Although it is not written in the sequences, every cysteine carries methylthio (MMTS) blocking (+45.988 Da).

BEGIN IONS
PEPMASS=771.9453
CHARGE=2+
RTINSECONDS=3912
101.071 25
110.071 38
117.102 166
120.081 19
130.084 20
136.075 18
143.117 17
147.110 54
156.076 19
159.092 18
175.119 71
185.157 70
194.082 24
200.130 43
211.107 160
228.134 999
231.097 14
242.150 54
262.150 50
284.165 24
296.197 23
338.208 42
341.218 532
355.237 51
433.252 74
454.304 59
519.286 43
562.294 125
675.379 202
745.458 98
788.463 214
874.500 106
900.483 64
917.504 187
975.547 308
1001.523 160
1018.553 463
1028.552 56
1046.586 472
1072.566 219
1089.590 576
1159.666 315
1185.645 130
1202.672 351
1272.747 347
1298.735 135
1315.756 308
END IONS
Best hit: VQLLATEIIEK(+43.01)SR (fairly high)
Molecular formula: C67H119N19O22 | Calculated mass: 1541.8777 Da | Backbone bonds with an ion: 11 of 12 | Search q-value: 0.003 | Observed mass: 1541.876 Da
Assigned peaks: {"175.12": "y1", "262.15": "y2", "433.25": "y3", "562.29": "y4", "675.38": "y5", "788.46": "y6", "917.50": "y7", "1018.55": "y8", "1089.59": "y9", "1202.67": "y10", "1315.76": "y11", "228.13": "b2", "341.22": "b3", "454.30": "b4", "900.48": "y7-NH3", "1001.52": "y8-NH3", "1072.57": "y9-NH3", "1185.65": "y10-NH3", "1298.74": "y11-NH3", "211.11": "b2-NH3", "231.10": "int TE", "242.15": "int QL", "355.24": "int QLL", "101.07": "Q immonium"}

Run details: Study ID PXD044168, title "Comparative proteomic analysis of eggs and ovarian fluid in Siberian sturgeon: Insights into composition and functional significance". organism=Acipenser baerii. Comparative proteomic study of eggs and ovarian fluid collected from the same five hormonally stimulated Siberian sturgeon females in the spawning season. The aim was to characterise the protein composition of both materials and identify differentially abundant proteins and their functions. Digest: trypsin. Instrument: Orbitrap Exploris 480.